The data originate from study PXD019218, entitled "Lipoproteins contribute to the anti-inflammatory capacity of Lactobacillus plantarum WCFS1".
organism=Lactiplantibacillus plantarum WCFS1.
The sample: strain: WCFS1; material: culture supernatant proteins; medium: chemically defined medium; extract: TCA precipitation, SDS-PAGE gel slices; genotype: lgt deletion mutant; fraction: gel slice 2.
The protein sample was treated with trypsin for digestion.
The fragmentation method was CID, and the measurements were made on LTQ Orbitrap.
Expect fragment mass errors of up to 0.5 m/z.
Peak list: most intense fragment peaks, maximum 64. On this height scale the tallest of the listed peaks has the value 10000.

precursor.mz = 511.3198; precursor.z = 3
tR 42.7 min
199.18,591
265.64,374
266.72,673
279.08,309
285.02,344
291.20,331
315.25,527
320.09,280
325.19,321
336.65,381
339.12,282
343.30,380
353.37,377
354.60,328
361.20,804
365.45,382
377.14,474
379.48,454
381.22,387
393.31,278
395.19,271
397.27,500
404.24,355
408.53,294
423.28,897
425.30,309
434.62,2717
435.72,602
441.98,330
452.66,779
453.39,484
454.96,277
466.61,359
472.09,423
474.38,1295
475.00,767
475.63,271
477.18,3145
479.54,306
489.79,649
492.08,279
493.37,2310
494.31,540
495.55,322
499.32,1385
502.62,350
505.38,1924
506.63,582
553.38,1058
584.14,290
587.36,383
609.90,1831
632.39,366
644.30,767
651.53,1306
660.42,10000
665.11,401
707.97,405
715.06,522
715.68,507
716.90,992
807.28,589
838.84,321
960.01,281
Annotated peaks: 361.20 is y(3) +TLK, 474.38 is y(4) +I, 587.36 is y(5) +L, 644.30 is y(6) +G, 553.38 is y(10)²⁺, 609.90 is y(11)²⁺ +L, 660.42 is y(12)²⁺ +T, 716.90 is y(13)²⁺ +L, 651.53 is y(12)-H2O²⁺, 505.38 is prec-H2O³⁺
Putative peptide: VLTLFKDAGLITLK
Estimated confidence: near certain, 99%
Modifications: none; Chemical formula: C73H126N16O19; Calculated monoisotopic mass: 1530.9385 Da; Mass error: -0.6 ppm; Intensity explained: 40%; Cleavages seen: 8 of 13; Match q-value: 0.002; From protein: Lipoprotein (lp_2350, F9UQQ2); Measured neutral mass: 1530.938 Da; Residues the ladder does not order: F5-A8, T12-K14